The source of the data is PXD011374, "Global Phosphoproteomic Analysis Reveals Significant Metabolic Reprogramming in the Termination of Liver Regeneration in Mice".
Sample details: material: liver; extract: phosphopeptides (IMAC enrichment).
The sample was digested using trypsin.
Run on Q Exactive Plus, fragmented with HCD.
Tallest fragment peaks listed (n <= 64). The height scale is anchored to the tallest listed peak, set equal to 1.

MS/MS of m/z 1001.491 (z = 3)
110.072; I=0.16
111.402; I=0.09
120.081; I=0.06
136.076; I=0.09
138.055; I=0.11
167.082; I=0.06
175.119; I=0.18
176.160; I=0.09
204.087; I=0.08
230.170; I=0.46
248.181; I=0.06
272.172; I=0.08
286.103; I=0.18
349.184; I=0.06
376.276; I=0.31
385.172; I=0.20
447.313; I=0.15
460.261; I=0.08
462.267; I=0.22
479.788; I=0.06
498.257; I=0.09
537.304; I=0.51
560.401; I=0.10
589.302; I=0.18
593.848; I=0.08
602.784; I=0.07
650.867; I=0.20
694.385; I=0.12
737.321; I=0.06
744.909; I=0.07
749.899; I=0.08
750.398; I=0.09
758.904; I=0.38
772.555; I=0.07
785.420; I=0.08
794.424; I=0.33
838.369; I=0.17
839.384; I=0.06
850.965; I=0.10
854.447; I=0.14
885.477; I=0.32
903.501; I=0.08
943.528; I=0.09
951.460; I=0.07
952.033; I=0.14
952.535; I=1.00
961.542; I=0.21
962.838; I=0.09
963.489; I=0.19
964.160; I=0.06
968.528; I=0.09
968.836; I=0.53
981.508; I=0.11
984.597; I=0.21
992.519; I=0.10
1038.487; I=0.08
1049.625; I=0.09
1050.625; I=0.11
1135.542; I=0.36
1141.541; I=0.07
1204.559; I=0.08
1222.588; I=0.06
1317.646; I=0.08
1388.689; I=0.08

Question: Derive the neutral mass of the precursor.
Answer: It comes to 3001.451 Da, via (m/z − 1.00728) × 3.

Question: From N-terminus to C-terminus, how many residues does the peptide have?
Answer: Its length is 22 residues.

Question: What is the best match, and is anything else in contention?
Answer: (+229.16)-NK(+229.16)QEDLNSEALS(+79.97)PSITC(+57.02)DLSSR
Posterior probability: 0.99
Competing matches: none found

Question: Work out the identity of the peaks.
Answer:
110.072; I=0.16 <unassigned>
111.402; I=0.09 <unassigned>
120.081; I=0.06 <unassigned>
136.076; I=0.09 <unassigned>
138.055; I=0.11 <unassigned>
167.082; I=0.06 <unassigned>
175.119; I=0.18 <y(1)>
176.160; I=0.09 <unassigned>
204.087; I=0.08 <unassigned>
230.170; I=0.46 <cleaved tag>
248.181; I=0.06 <unassigned>
272.172; I=0.08 <unassigned>
286.103; I=0.18 <unassigned>
349.184; I=0.06 <y(3)>
376.276; I=0.31 <unassigned>
385.172; I=0.20 <unassigned>
447.313; I=0.15 <unassigned>
460.261; I=0.08 <unassigned>
462.267; I=0.22 <y(4)>
479.788; I=0.06 <b(4)^2>
498.257; I=0.09 <unassigned>
537.304; I=0.51 <b(5)^2>
560.401; I=0.10 <unassigned>
589.302; I=0.18 <unassigned>
593.848; I=0.08 <b(6)^2>
602.784; I=0.07 <y(11)-98^2>
650.867; I=0.20 <b(7)^2>
694.385; I=0.12 <b(8)^2>
737.321; I=0.06 <y(6)>
744.909; I=0.07 <unassigned>
749.899; I=0.08 <b(9)-18^2>
750.398; I=0.09 <b(9)-17^2>
758.904; I=0.38 <b(9)^2>
772.555; I=0.07 <unassigned>
785.420; I=0.08 <b(10)-18^2>
794.424; I=0.33 <b(10)^2>
838.369; I=0.17 <y(7)>
839.384; I=0.06 <unassigned>
850.965; I=0.10 <b(11)^2>
854.447; I=0.14 <unassigned>
885.477; I=0.32 <b(12)-98^2>
903.501; I=0.08 <unassigned>
943.528; I=0.09 <unassigned>
951.460; I=0.07 <y(8)>
952.033; I=0.14 <unassigned>
952.535; I=1.00 <unassigned>
961.542; I=0.21 <unassigned>
962.838; I=0.09 <unassigned>
963.489; I=0.19 <unassigned>
964.160; I=0.06 <unassigned>
968.528; I=0.09 <unassigned>
968.836; I=0.53 <prec-98^3>
981.508; I=0.11 <unassigned>
984.597; I=0.21 <unassigned>
992.519; I=0.10 <unassigned>
1038.487; I=0.08 <y(9)>
1049.625; I=0.09 <unassigned>
1050.625; I=0.11 <unassigned>
1135.542; I=0.36 <y(10)>
1141.541; I=0.07 <unassigned>
1204.559; I=0.08 <y(11)-98>
1222.588; I=0.06 <unassigned>
1317.646; I=0.08 <y(12)-98>
1388.689; I=0.08 <y(13)-98>

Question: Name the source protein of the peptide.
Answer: Activating transcription factor 7-interacting protein 1 (Atf7ip, Q7TT18), residues 101 to 122.

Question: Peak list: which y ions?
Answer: y1, y3, y4, y6, y7, y8, y9 and y10.